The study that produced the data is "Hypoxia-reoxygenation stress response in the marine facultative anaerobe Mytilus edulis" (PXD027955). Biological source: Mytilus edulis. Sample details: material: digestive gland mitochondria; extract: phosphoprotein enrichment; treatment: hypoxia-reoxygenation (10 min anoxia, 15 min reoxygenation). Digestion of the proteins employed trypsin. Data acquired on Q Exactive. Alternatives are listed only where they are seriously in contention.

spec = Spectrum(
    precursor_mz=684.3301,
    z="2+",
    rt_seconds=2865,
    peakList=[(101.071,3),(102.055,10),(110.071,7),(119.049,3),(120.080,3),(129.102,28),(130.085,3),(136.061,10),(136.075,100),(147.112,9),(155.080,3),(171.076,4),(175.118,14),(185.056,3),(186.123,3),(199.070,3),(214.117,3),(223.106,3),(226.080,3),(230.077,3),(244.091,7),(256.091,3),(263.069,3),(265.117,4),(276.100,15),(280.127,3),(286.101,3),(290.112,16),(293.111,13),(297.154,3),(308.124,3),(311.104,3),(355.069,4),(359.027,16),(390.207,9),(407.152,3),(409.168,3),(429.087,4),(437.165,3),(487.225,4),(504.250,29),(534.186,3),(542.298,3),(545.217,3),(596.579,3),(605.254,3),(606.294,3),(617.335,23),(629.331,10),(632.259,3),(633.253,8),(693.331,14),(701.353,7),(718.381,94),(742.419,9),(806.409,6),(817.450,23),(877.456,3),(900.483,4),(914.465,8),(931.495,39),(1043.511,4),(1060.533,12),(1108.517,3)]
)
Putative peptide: GSYENVTINSQR
Certainty: 99%
Other contenders: none
Mods: none; Molecular formula: C56H90N18O22; Calculated mass: 1366.6477 Da; Error: -1.5 ppm; Intensity explained: 70%; Bond coverage: 8 of 11; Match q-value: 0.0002; Order not fixed by the main ion series: G1-Y3, S10-Q11
Annotated peaks: 175.118 -> y1 | 390.207 -> y3 | 504.250 -> y4 | 617.335 -> y5 | 718.381 -> y6 | 817.450 -> y7 | 931.495 -> y8 | 1060.533 -> y9 | 308.124 -> b3 | 437.165 -> b4 | 487.225 -> y4-NH3 | 701.353 -> y6-NH3 | 914.465 -> y8-NH3 | 1043.511 -> y9-NH3 | 290.112 -> b3-H2O | 534.186 -> b5-NH3 | 632.259 -> b6-H2O | 633.253 -> b6-NH3 | 280.127 -> a3 | 409.168 -> a4 | 186.123 -> internal-NV-CO | 214.117 -> internal-NV | 226.080 -> internal-EN-H2O | 244.091 -> internal-EN | 265.117 -> internal-YE-CO | 293.111 -> internal-YE | 407.152 -> internal-YEN | 101.071 -> imm. Q | 102.055 -> imm. E | 136.075 -> imm. Y